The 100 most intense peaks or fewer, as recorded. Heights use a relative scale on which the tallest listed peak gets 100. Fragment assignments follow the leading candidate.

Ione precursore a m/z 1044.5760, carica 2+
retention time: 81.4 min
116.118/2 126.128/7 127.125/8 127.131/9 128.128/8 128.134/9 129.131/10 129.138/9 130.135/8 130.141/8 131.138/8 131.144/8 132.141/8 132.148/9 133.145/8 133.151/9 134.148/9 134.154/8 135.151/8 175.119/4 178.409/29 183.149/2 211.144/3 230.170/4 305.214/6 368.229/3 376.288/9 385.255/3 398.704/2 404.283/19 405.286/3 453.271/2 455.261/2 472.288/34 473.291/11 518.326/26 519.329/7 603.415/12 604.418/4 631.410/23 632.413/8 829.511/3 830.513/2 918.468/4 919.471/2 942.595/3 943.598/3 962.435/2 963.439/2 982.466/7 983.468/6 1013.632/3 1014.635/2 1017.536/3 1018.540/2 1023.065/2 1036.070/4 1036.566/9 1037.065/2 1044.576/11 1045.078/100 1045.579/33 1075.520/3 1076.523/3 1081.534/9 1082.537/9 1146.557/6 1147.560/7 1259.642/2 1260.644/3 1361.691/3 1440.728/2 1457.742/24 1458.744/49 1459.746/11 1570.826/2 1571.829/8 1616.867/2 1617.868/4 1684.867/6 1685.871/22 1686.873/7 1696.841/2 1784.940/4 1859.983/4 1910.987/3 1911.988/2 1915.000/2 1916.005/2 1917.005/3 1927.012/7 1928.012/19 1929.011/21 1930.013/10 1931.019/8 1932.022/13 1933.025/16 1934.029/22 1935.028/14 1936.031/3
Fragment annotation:
ion	m/z
y1 +R	175.12
y3 +PL	385.26
y4 +S	472.29
y8	962.44
y9 +L	1075.52
y10 +A	1146.56
y11 +I	1259.64
y13 +PT	1457.74
y14 +L	1570.83
y15 +N	1684.87
b1 +(tmtpro)-V	404.28
b2 +N	518.33
b3 +L	631.41
b5 +PT	829.51
b6 +I	942.60
b7 +A	1013.63
b12	1616.87
y3-NH3	368.23
y4-NH3	455.26
y13-NH3	1440.73
b13-H2O	1685.87
a1	376.29
a3	603.42
precursor-NH3(2+)	1036.07
precursor(2+)	1044.58
int LP-CO	183.15
int LP	211.14
tag ion	305.21
reporter ion	126.13
reporter ion	127.13
reporter ion	127.13
reporter ion	128.13
reporter ion	128.13
reporter ion	129.13
reporter ion	129.14
reporter ion	130.14
reporter ion	130.14
reporter ion	131.14
reporter ion	131.14
reporter ion	132.14
reporter ion	132.15
reporter ion	133.15
reporter ion	133.15
reporter ion	134.15
reporter ion	134.15
reporter ion	135.15
b1 isotope	405.29
y4 isotope	473.29
b2 isotope	519.33
a3 isotope	604.42
b3 isotope	632.41
b5 isotope	830.51
b6 isotope	943.60
y8 isotope	963.44
b7 isotope	1014.64
y9 isotope	1076.52
y10 isotope	1147.56
b13-H2O isotope	1686.87
Candidate peptides:
  (tmtpro)-VNLPTIALC(cam)NTDSPLR (prob. 99%)
PTMs: a TMTpro tag on the N-terminus and carbamidomethylation on C9
Molecular formula: C84[13C]7H155N23[15N]2O28S
Precursor error: +0.2 ppm
Matched intensity: 50%
Observed mass: 2087.137 Da
Specificity: one end was not made by the enzyme
Residues whose order the peaks leave open: P4-T5, C9-D12, P14-L15

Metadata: Organism of origin: Homo sapiens. Proteins were proteolysed with trypsin. Data were collected with HCD fragmentation on Orbitrap Fusion Lumos.